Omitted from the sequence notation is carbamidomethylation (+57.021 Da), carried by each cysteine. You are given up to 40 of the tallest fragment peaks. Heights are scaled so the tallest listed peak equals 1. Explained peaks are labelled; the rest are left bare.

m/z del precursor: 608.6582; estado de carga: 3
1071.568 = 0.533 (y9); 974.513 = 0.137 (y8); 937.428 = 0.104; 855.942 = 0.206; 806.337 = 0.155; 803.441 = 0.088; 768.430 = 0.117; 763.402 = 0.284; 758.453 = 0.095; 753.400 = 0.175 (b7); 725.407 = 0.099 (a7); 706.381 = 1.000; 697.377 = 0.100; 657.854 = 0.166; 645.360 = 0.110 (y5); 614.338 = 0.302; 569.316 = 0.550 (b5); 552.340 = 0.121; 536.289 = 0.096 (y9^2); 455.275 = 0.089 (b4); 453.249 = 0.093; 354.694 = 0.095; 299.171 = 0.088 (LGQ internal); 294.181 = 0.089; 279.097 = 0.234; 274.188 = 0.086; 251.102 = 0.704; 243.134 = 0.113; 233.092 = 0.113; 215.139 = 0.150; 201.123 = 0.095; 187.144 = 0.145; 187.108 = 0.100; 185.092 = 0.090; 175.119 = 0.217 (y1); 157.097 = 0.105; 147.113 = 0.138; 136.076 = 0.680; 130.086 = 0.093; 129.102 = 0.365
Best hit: RLGQNPSPSELEDLIR (confidence 90%)
Elemental formula: C77H130N24O27 | Intensity explained: 25% | Cleavages seen: 6 of 15 | Observed mass: 1822.953 Da | Order not shown by the fragments: R1-Q4, P6-S7, S9-L11, E12-I15

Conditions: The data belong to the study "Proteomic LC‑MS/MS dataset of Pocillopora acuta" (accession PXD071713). Sample: Pocillopora acuta. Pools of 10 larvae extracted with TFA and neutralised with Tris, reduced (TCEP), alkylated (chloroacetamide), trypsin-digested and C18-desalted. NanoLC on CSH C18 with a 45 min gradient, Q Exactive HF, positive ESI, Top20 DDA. The sample: material: whole larvae (pool of 10); time: planula larva. The peptides result from digestion with trypsin. Which instrument and fragmentation? Q Exactive HF and HCD.